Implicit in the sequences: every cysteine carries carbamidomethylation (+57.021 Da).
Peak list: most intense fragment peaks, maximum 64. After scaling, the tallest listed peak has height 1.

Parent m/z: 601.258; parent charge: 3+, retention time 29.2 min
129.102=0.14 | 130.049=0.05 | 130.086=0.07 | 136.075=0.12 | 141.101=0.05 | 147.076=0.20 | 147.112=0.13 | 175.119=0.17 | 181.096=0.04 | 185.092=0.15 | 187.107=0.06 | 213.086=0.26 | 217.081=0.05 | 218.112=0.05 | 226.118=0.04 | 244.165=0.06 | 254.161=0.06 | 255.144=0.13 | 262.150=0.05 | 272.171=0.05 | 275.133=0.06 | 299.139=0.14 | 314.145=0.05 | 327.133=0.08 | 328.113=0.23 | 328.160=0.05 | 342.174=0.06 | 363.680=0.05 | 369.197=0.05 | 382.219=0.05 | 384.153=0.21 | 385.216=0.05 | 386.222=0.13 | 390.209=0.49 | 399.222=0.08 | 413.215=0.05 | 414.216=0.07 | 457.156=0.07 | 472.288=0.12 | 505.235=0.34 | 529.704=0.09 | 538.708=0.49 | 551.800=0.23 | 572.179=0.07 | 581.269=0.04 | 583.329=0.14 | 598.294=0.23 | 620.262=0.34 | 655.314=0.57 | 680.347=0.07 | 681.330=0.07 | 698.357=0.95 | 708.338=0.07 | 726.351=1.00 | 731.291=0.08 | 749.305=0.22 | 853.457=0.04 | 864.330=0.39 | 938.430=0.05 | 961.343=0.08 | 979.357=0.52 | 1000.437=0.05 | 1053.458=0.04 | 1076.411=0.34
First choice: RPGATDGAPDDEDDGASR (prob. 99%)
PTMs: none; Elemental formula: C69H108N24O33; Calculated monoisotopic mass: 1800.7511 Da; Intensity explained: 73%; Cleavages seen: 13 of 17; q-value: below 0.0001; Residues the ladder does not order: R1-P2, G3-A4, T5-D6, G15-A16
Peak assignments: 726.351 is b8 | 698.357 is a8 | 655.314 is b7 | 979.357 is y9 | 390.209 is y4 | 538.708 is y10^2+ | 864.330 is y8 | 505.235 is y5 | 620.262 is y6 | 1076.411 is y10 | 213.086 is internal-PD | 598.294 is b6 | 328.113 is internal-PDD | 749.305 is y7 | 175.119 is y1 | 185.092 is internal-PD-CO | 529.704 is y10-H2O^2+ | 731.291 is y7-H2O | 961.343 is y9-H2O | 457.156 is internal-PDDE | 708.338 is b8-H2O | 572.179 is internal-PDDED | 254.161 is b2 | 262.150 is y2 | 382.219 is b4 | 363.680 is b8^2+ | 328.160 is b7^2+ | 938.430 is b10 | 217.081 is internal-TD | 1053.458 is b11 | 226.118 is internal-PGA | 581.269 is b6-NH3

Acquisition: Sample origin: Mus musculus. Conditions of this sample: genotype: wild type. Enzyme used for proteolysis: trypsin. The peptide ions were fragmented by HCD; the mass spectrometer was Q Exactive Plus.